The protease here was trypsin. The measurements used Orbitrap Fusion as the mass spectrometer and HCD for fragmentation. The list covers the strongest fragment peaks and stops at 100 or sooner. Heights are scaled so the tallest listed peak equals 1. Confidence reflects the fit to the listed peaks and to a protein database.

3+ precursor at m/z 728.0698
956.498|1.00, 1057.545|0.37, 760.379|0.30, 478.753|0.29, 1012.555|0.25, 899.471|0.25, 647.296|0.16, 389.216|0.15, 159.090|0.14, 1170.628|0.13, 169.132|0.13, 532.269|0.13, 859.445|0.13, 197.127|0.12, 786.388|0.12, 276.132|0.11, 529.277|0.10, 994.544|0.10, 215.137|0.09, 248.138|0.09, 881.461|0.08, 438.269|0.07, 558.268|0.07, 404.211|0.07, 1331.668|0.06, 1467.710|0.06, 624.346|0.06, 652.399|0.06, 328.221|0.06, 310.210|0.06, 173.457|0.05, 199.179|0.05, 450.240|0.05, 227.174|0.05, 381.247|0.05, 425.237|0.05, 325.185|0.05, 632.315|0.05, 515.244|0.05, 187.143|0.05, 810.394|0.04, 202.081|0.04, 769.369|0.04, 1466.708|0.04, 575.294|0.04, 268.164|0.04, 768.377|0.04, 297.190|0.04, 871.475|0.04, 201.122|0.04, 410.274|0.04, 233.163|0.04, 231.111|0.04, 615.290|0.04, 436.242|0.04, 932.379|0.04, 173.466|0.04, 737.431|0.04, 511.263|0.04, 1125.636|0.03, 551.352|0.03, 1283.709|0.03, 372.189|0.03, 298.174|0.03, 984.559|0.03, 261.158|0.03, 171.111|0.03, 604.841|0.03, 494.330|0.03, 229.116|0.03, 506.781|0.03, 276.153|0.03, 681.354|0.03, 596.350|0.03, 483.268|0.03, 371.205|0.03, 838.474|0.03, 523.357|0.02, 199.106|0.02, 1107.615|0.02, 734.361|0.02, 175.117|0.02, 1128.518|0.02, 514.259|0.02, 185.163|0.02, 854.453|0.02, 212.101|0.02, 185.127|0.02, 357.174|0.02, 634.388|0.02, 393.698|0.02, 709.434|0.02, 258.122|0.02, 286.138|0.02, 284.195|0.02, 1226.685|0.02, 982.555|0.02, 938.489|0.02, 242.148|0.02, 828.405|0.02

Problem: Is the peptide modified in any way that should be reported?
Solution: No.

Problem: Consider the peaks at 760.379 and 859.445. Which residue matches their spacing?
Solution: The distance between the peaks is 99.066, which fits the residue mass of valine (V), 99.068.

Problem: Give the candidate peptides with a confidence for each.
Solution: QFLWGPGLLITPVLDQGAEK
Est. probability: 99%

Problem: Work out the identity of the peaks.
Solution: 956.498: y9+, 1057.545: y10+, 760.379: y7+, 478.753: y9++, 1012.555: b9+, 899.471: b8+, 647.296: y6+, 389.216: b3+, 159.090: imm W, 1170.628: y11+, 169.132: int PV-CO, 532.269: y5+, 859.445: y8+, 197.127: int PV, 786.388: b7+, 276.132: b2+, 529.277: y10++, 994.544: b9-H2O+, 215.137: int IT, 248.138: a2+, 881.461: b8-H2O+, 558.268: b4-NH3+, 404.211: y4+, 328.221: int LIT, 310.210: int PVL, 199.179: int LL-CO, 227.174: int LL, 381.247: int PGLL, 425.237: int PVLD, 325.185: int GPGL, 632.315: b5+, 515.244: y5-NH3+, 187.143: int IT-CO, 769.369: b7-NH3+, 575.294: b4+, 268.164: int PGL, 768.377: b7-H2O+, 871.475: a8+, 201.122: int LD-CO, 233.163: int FL-CO, 615.290: b5-NH3+, 1125.636: b10+, 1283.709: y12+, 372.189: b3-NH3+, 298.174: int TPV, 984.559: a9+, 261.158: int FL, 171.111: int GL, 494.330: int PGLLI, 229.116: int LD, 276.153: y2+, 371.205: b3-H2O+, 199.106: int TP, 514.259: y5-H2O+, 212.101: int GPG, 357.174: int LDQ, 258.122: b2-H2O+, 284.195: int GLL, 1226.685: b11+, 938.489: y9-H2O+

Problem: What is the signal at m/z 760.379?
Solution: The ion y7+ gives the peak at m/z 760.379; it corresponds to the last 7 residues (LDQGAEK), charge 1+.

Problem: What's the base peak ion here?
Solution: That peak, m/z 956.498, is y9+: the last 9 residues (PVLDQGAEK), charge 1+.

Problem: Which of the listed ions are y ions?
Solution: y2, y4, y5, y6, y7, y8, y9, y10, y11 and y12.